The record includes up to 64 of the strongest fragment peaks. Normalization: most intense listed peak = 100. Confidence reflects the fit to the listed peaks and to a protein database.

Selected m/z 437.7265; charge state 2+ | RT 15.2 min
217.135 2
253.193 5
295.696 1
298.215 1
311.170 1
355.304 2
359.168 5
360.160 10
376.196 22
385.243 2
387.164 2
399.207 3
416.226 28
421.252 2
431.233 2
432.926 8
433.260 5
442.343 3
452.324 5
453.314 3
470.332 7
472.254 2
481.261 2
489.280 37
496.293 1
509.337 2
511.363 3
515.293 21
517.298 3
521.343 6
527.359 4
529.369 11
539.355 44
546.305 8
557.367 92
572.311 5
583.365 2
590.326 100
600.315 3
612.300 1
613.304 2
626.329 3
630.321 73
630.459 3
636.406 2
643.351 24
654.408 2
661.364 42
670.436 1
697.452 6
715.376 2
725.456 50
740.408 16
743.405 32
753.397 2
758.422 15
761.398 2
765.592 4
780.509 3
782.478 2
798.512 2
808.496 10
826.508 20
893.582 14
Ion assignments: 217.135 a2, 360.160 b3, 416.226 y4, 515.293 y5, 630.321 y6, 743.405 y7
Best hit: MLDVPSGR
ID confidence: 0.95
PTMs: none | Monoisotopic mass: 873.4378 Da | Precursor error: +0.7 ppm | Intensity explained: 21% | Bond coverage: 4 of 7 | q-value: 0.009

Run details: The material is from Phytophthora nicotianae. Sample details: material: zoospore cell body membrane fraction; time: zoospore stage; medium: V8 liquid medium, then 2% water agar for 7 days, zoospores released in water; extract: membrane-enriched (Mem-PER), SDS-PAGE gel band in-gel tryptic digest. Protein digestion was performed with trypsin. The data come from timsTOF Pro.